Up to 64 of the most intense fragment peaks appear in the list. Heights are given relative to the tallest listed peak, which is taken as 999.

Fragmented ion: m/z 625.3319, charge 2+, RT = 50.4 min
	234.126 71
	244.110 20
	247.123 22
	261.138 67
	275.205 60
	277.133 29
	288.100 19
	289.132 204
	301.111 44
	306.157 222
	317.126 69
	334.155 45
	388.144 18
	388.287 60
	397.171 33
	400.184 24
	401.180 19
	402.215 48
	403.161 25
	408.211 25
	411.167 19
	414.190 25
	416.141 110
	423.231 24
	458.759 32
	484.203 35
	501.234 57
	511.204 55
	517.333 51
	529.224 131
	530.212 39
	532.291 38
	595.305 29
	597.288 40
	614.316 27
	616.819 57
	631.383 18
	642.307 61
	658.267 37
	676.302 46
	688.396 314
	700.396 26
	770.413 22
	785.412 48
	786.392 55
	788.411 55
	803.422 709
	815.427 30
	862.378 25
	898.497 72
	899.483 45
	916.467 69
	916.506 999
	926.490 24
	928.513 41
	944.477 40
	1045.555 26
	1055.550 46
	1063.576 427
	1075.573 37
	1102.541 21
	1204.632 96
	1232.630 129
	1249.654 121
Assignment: WFLDGNELKK
Confidence in the match: near certain
Calculated mass: 1248.6503 Da
Bond coverage: 7 of 9
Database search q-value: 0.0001
Measured neutral mass: 1248.649 Da
Fragment matches:
	234.126 71 (n/a)
	244.110 20 (n/a)
	247.123 22 (n/a)
	261.138 67 (n/a)
	275.205 60 (y2)
	277.133 29 (n/a)
	288.100 19 (n/a)
	289.132 204 (n/a)
	301.111 44 (internal GNE)
	306.157 222 (a2)
	317.126 69 (n/a)
	334.155 45 (b2)
	388.144 18 (n/a)
	388.287 60 (y3)
	397.171 33 (n/a)
	400.184 24 (internal LDGN)
	401.180 19 (n/a)
	402.215 48 (y7²⁺)
	403.161 25 (n/a)
	408.211 25 (n/a)
	411.167 19 (n/a)
	414.190 25 (n/a)
	416.141 110 (internal DGNE)
	423.231 24 (n/a)
	458.759 32 (y8²⁺)
	484.203 35 (n/a)
	501.234 57 (n/a)
	511.204 55 (n/a)
	517.333 51 (y4)
	529.224 131 (n/a)
	530.212 39 (n/a)
	532.291 38 (y9²⁺)
	595.305 29 (n/a)
	597.288 40 (n/a)
	614.316 27 (n/a)
	616.819 57 (precursor-NH3²⁺)
	631.383 18 (n/a)
	642.307 61 (n/a)
	658.267 37 (n/a)
	676.302 46 (n/a)
	688.396 314 (y6)
	700.396 26 (n/a)
	770.413 22 (n/a)
	785.412 48 (y7-H2O)
	786.392 55 (y7-NH3)
	788.411 55 (n/a)
	803.422 709 (y7)
	815.427 30 (n/a)
	862.378 25 (b7)
	898.497 72 (y8-H2O)
	899.483 45 (y8-NH3)
	916.467 69 (n/a)
	916.506 999 (y8)
	926.490 24 (n/a)
	928.513 41 (n/a)
	944.477 40 (n/a)
	1045.555 26 (y9-H2O)
	1055.550 46 (n/a)
	1063.576 427 (y9)
	1075.573 37 (n/a)
	1102.541 21 (n/a)
	1204.632 96 (n/a)
	1232.630 129 (n/a)
	1249.654 121 (precursor)

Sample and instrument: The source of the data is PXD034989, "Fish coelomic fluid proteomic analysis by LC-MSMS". The protein sample was treated with trypsin for digestion. Recorded on timsTOF Pro.